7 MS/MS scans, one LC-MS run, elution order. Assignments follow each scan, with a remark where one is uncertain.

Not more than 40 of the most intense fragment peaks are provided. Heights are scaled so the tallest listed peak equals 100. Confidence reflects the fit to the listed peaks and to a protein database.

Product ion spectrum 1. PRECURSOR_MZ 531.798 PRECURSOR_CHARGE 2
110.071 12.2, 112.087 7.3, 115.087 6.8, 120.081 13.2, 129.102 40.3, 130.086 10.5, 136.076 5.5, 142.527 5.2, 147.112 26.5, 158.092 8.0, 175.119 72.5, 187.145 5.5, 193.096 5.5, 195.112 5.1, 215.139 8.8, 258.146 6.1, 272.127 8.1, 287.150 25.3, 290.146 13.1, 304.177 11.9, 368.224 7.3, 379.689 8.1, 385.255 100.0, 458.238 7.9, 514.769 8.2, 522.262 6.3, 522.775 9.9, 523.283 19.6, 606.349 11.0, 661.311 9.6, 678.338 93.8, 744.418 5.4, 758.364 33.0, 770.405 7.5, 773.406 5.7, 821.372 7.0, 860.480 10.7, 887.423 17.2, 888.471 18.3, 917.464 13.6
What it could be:
  KFMRDPIR	75%
  other	25%
What each peak is:
110.071 12.2 = unknown, 112.087 7.3 = imm. R-NH3, 115.087 6.8 = unknown, 120.081 13.2 = imm. F, 129.102 40.3 = unknown, 130.086 10.5 = unknown, 136.076 5.5 = unknown, 142.527 5.2 = unknown, 147.112 26.5 = unknown, 158.092 8.0 = y1-NH3, 175.119 72.5 = y1, 187.145 5.5 = unknown, 193.096 5.5 = unknown, 195.112 5.1 = unknown, 215.139 8.8 = unknown, 258.146 6.1 = unknown, 272.127 8.1 = unknown, 287.150 25.3 = unknown, 290.146 13.1 = unknown, 304.177 11.9 = unknown, 368.224 7.3 = y3-NH3, 379.689 8.1 = b6-NH3^2, 385.255 100.0 = y3, 458.238 7.9 = unknown, 514.769 8.2 = unknown, 522.262 6.3 = unknown, 522.775 9.9 = unknown, 523.283 19.6 = precursor-NH3^2, 606.349 11.0 = unknown, 661.311 9.6 = b5-NH3, 678.338 93.8 = b5, 744.418 5.4 = unknown, 758.364 33.0 = b6-NH3, 770.405 7.5 = y6-NH3, 773.406 5.7 = unknown, 821.372 7.0 = unknown, 860.480 10.7 = a7, 887.423 17.2 = unknown, 888.471 18.3 = b7, 917.464 13.6 = y7-NH3

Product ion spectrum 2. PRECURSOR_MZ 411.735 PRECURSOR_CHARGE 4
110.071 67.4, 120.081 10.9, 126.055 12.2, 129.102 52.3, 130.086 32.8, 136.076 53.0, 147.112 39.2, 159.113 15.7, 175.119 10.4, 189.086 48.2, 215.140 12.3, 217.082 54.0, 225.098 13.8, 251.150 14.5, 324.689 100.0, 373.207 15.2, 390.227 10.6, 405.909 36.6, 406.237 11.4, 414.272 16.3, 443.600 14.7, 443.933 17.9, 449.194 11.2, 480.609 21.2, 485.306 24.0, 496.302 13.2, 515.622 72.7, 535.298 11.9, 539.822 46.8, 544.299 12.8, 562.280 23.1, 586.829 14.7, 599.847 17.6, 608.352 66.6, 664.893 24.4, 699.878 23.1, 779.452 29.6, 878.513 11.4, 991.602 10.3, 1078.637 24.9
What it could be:
  VSEIHSLVHRLPEK	99%
Modified residues: none
Chemical formula: C73H122N22O21
Monoisotopic mass: 1642.9155 Da
Share of listed intensity explained: 65%
What each peak is:
110.071 67.4 = imm. H, 120.081 10.9 = unknown, 126.055 12.2 = unknown, 129.102 52.3 = y1-H2O, 130.086 32.8 = y1-NH3, 136.076 53.0 = unknown, 147.112 39.2 = y1, 159.113 15.7 = a2, 175.119 10.4 = unknown, 189.086 48.2 = internal SE-CO, 215.140 12.3 = unknown, 217.082 54.0 = internal SE, 225.098 13.8 = internal HS, 251.150 14.5 = internal IH, 324.689 100.0 = unknown, 373.207 15.2 = y3, 390.227 10.6 = y6^2, 405.909 36.6 = y10^3, 406.237 11.4 = unknown, 414.272 16.3 = unknown, 443.600 14.7 = y11^3, 443.933 17.9 = y11^3 13C, 449.194 11.2 = unknown, 480.609 21.2 = unknown, 485.306 24.0 = unknown, 496.302 13.2 = y8^2, 515.622 72.7 = y13^3, 535.298 11.9 = unknown, 539.822 46.8 = y9^2, 544.299 12.8 = unknown, 562.280 23.1 = unknown, 586.829 14.7 = unknown, 599.847 17.6 = unknown, 608.352 66.6 = y10^2, 664.893 24.4 = y11^2, 699.878 23.1 = unknown, 779.452 29.6 = y6, 878.513 11.4 = y7, 991.602 10.3 = y8, 1078.637 24.9 = y9

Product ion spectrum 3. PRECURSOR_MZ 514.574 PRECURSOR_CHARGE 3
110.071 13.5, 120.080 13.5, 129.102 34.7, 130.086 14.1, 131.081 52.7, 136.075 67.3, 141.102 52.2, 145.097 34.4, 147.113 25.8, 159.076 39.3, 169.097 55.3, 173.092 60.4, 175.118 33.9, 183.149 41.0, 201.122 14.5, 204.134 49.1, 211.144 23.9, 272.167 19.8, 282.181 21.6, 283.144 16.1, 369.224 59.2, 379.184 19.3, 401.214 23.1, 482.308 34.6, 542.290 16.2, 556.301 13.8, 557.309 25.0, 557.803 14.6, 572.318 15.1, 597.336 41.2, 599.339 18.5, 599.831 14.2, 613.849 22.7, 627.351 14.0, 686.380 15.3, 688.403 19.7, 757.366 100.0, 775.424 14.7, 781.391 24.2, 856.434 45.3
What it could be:
  SAEDYNSSNTLNVK	90%
Modified residues: none
Chemical formula: C63H100N18O27
Monoisotopic mass: 1540.7005 Da
Share of listed intensity explained: 22%
What each peak is:
110.071 13.5 = unknown, 120.080 13.5 = unknown, 129.102 34.7 = y1-H2O, 130.086 14.1 = y1-NH3, 131.081 52.7 = a2, 136.075 67.3 = imm. Y, 141.102 52.2 = unknown, 145.097 34.4 = unknown, 147.113 25.8 = y1, 159.076 39.3 = b2, 169.097 55.3 = unknown, 173.092 60.4 = unknown, 175.118 33.9 = unknown, 183.149 41.0 = unknown, 201.122 14.5 = unknown, 204.134 49.1 = unknown, 211.144 23.9 = unknown, 272.167 19.8 = unknown, 282.181 21.6 = unknown, 283.144 16.1 = unknown, 369.224 59.2 = unknown, 379.184 19.3 = unknown, 401.214 23.1 = unknown, 482.308 34.6 = unknown, 542.290 16.2 = unknown, 556.301 13.8 = unknown, 557.309 25.0 = unknown, 557.803 14.6 = unknown, 572.318 15.1 = unknown, 597.336 41.2 = unknown, 599.339 18.5 = unknown, 599.831 14.2 = unknown, 613.849 22.7 = unknown, 627.351 14.0 = unknown, 686.380 15.3 = unknown, 688.403 19.7 = y6, 757.366 100.0 = unknown, 775.424 14.7 = y7, 781.391 24.2 = unknown, 856.434 45.3 = unknown
Probable second peptide in the scan: TAVC(cam)DIPPR [z=2] - b2 173.092, y1 175.118, y3 369.224, y4 482.308, y5 597.336, y6 757.366, y7 856.434

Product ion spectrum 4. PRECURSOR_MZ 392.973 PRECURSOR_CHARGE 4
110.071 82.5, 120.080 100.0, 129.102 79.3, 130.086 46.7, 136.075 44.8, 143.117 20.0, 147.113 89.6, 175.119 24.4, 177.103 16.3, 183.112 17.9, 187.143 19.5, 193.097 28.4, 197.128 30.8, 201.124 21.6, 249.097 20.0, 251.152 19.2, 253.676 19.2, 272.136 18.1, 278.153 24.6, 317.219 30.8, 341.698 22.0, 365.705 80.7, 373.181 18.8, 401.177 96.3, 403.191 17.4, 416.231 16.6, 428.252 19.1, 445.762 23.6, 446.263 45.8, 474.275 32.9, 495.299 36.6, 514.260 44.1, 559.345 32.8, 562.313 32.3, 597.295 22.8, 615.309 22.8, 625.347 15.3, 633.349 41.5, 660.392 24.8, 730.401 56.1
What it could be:
  ILHGLGFTPAMQRK	90%
Modified residues: none
Chemical formula: C71H117N21O17S
Monoisotopic mass: 1567.8657 Da
Share of listed intensity explained: 43%
What each peak is:
110.071 82.5 = imm. H, 120.080 100.0 = imm. F, 129.102 79.3 = y1-H2O, 130.086 46.7 = y1-NH3, 136.075 44.8 = unknown, 143.117 20.0 = unknown, 147.113 89.6 = y1, 175.119 24.4 = unknown, 177.103 16.3 = unknown, 183.112 17.9 = unknown, 187.143 19.5 = unknown, 193.097 28.4 = unknown, 197.128 30.8 = unknown, 201.124 21.6 = unknown, 249.097 20.0 = unknown, 251.152 19.2 = unknown, 253.676 19.2 = unknown, 272.136 18.1 = unknown, 278.153 24.6 = unknown, 317.219 30.8 = unknown, 341.698 22.0 = unknown, 365.705 80.7 = y6^2, 373.181 18.8 = unknown, 401.177 96.3 = unknown, 403.191 17.4 = unknown, 416.231 16.6 = y7^2, 428.252 19.1 = unknown, 445.762 23.6 = unknown, 446.263 45.8 = unknown, 474.275 32.9 = unknown, 495.299 36.6 = unknown, 514.260 44.1 = unknown, 559.345 32.8 = unknown, 562.313 32.3 = y4, 597.295 22.8 = unknown, 615.309 22.8 = unknown, 625.347 15.3 = unknown, 633.349 41.5 = y5, 660.392 24.8 = unknown, 730.401 56.1 = y6
Probable second peptide in the scan: RDELTLEGIK [z=3] - b2 272.136, y3 317.219, b3 401.177, y4 446.263, b4 514.260, y5 559.345, b5 615.309, y6 660.392

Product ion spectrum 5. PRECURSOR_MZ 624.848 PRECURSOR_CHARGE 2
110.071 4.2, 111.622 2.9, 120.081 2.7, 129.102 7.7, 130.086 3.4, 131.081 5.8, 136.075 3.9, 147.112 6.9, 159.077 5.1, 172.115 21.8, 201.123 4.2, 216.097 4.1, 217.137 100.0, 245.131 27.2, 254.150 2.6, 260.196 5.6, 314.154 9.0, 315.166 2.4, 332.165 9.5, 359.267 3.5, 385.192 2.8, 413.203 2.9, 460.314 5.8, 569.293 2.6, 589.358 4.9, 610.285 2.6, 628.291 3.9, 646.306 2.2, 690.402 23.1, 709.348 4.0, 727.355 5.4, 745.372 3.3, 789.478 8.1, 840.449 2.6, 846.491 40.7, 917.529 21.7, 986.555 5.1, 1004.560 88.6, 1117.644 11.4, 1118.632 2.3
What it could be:
  MLSAGVTETVLK	99%
Modified residues: none
Chemical formula: C54H97N13O18S
Monoisotopic mass: 1247.6795 Da
Share of listed intensity explained: 85%
What each peak is:
110.071 4.2 = unknown, 111.622 2.9 = unknown, 120.081 2.7 = unknown, 129.102 7.7 = y1-H2O, 130.086 3.4 = y1-NH3, 131.081 5.8 = internal SA-CO, 136.075 3.9 = unknown, 147.112 6.9 = y1, 159.077 5.1 = internal SA, 172.115 21.8 = unknown, 201.123 4.2 = internal LS, 216.097 4.1 = internal SAG, 217.137 100.0 = a2, 245.131 27.2 = b2, 254.150 2.6 = unknown, 260.196 5.6 = y2, 314.154 9.0 = b3-H2O, 315.166 2.4 = internal SAGV, 332.165 9.5 = b3, 359.267 3.5 = y3, 385.192 2.8 = b4-H2O, 413.203 2.9 = unknown, 460.314 5.8 = y4, 569.293 2.6 = unknown, 589.358 4.9 = y5, 610.285 2.6 = unknown, 628.291 3.9 = unknown, 646.306 2.2 = unknown, 690.402 23.1 = y6, 709.348 4.0 = unknown, 727.355 5.4 = unknown, 745.372 3.3 = unknown, 789.478 8.1 = y7, 840.449 2.6 = unknown, 846.491 40.7 = y8, 917.529 21.7 = y9, 986.555 5.1 = y10-H2O, 1004.560 88.6 = y10, 1117.644 11.4 = y11, 1118.632 2.3 = unknown

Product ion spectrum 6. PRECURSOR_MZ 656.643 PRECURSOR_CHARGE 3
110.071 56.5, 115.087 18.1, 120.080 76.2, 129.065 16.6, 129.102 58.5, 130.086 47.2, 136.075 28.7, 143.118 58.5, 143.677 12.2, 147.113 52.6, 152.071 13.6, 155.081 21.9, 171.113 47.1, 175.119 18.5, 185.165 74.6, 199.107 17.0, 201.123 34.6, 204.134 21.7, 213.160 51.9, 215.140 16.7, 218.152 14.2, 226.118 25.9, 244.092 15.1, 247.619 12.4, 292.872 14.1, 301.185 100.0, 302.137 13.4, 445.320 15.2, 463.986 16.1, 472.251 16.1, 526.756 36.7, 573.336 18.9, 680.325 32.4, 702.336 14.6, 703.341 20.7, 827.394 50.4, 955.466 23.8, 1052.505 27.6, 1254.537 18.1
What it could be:
  AVSDVLESDPQFGFEEAK	90%
Modified residues: none
Chemical formula: C87H130N20O32
Monoisotopic mass: 1966.9160 Da
Share of listed intensity explained: 57%
What each peak is:
110.071 56.5 = unknown, 115.087 18.1 = unknown, 120.080 76.2 = imm. F, 129.065 16.6 = unknown, 129.102 58.5 = y1-H2O, 130.086 47.2 = y1-NH3, 136.075 28.7 = unknown, 143.118 58.5 = a2, 143.677 12.2 = unknown, 147.113 52.6 = y1, 152.071 13.6 = unknown, 155.081 21.9 = unknown, 171.113 47.1 = b2, 175.119 18.5 = unknown, 185.165 74.6 = internal VL-CO, 199.107 17.0 = unknown, 201.123 34.6 = y2-NH3, 204.134 21.7 = unknown, 213.160 51.9 = internal VL, 215.140 16.7 = unknown, 218.152 14.2 = y2, 226.118 25.9 = internal PQ, 244.092 15.1 = unknown, 247.619 12.4 = unknown, 292.872 14.1 = unknown, 301.185 100.0 = unknown, 302.137 13.4 = internal VSD, 445.320 15.2 = unknown, 463.986 16.1 = unknown, 472.251 16.1 = unknown, 526.756 36.7 = y9^2, 573.336 18.9 = unknown, 680.325 32.4 = y6, 702.336 14.6 = unknown, 703.341 20.7 = unknown, 827.394 50.4 = y7, 955.466 23.8 = unknown, 1052.505 27.6 = y9, 1254.537 18.1 = unknown

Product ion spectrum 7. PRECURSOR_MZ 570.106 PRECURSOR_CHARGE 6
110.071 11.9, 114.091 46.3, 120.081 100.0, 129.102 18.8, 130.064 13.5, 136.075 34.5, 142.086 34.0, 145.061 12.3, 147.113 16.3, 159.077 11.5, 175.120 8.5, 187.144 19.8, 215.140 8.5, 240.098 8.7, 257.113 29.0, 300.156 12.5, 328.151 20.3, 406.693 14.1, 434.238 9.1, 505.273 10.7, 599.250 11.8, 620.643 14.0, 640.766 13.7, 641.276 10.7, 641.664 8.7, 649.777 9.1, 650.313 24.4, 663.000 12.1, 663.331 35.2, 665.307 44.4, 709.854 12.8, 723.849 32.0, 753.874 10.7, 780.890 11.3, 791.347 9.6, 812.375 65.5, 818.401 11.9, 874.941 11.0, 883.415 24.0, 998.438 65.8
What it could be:
  HNHDLSSYQDTIQQLENELRGTKWEM(ox)AR	90%
Modified residues: oxidation on M26
Chemical formula: C144H223N45O50S
Monoisotopic mass: 3414.6011 Da
Share of listed intensity explained: 15%
What each peak is:
110.071 11.9 = imm. H, 114.091 46.3 = unknown, 120.081 100.0 = unknown, 129.102 18.8 = unknown, 130.064 13.5 = unknown, 136.075 34.5 = imm. Y, 142.086 34.0 = unknown, 145.061 12.3 = unknown, 147.113 16.3 = unknown, 159.077 11.5 = unknown, 175.120 8.5 = y1, 187.144 19.8 = unknown, 215.140 8.5 = unknown, 240.098 8.7 = unknown, 257.113 29.0 = unknown, 300.156 12.5 = unknown, 328.151 20.3 = unknown, 406.693 14.1 = unknown, 434.238 9.1 = unknown, 505.273 10.7 = unknown, 599.250 11.8 = b10^2, 620.643 14.0 = unknown, 640.766 13.7 = b11-H2O^2, 641.276 10.7 = unknown, 641.664 8.7 = unknown, 649.777 9.1 = b11^2, 650.313 24.4 = unknown, 663.000 12.1 = unknown, 663.331 35.2 = unknown, 665.307 44.4 = unknown, 709.854 12.8 = unknown, 723.849 32.0 = unknown, 753.874 10.7 = y12^2, 780.890 11.3 = unknown, 791.347 9.6 = b7, 812.375 65.5 = unknown, 818.401 11.9 = y13^2, 874.941 11.0 = y14^2, 883.415 24.0 = unknown, 998.438 65.8 = unknown

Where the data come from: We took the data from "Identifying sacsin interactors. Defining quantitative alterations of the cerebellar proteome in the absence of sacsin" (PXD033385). Organisms in this study: Homo sapiens and Mus musculus. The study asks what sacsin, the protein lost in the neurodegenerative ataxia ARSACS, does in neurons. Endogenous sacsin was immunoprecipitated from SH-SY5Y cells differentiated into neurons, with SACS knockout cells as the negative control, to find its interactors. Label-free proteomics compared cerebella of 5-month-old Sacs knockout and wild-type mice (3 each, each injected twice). Sample conditions: strain: C57BL/6; material: cerebellum; genotype: Sacs knockout; extract: whole tissue lysate (8 M urea); method: Orbitrap Exploris 480. Digested with trypsin. MS2 fragmentation method: HCD.